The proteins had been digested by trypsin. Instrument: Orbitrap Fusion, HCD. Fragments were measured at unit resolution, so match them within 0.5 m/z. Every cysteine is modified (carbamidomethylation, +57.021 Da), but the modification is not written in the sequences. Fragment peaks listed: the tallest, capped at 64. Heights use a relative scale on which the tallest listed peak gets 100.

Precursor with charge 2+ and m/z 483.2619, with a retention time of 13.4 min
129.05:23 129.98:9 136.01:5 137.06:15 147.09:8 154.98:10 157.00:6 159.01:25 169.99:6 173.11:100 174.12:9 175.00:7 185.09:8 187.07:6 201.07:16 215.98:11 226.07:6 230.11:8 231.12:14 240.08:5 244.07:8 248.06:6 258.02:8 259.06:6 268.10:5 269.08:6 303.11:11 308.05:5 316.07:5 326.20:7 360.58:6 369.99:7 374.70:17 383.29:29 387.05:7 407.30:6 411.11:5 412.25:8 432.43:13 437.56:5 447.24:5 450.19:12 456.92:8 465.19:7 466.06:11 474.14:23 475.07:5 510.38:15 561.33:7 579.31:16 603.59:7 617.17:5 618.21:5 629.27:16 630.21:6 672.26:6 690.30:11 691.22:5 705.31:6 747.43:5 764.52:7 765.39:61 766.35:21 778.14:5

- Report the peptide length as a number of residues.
  7 residues.

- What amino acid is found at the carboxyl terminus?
  Lysine, written K.

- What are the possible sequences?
  TVWEER(+10)K(+8)
Confidence: secure

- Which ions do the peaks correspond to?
  y1 +K(+8) = 154.98, y3 +ER(+10) = 450.19, y4 +E = 579.31, y5 +W = 765.39, y5++ = 383.29, b2 +TV = 201.07, y1-H2O = 137.06, y2-H2O = 303.11, y4-H2O = 561.33, y5-H2O = 747.43, a2 = 173.11, precursor-H2O++ = 474.14, imm(W) = 159.01, y5 isotope = 766.35

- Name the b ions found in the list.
  b2.

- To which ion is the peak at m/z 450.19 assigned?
  What appears at m/z 450.19 is y3, namely the last 3 residues (ERK), charge 1+.

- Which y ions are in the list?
  y1, y3, y4 and y5.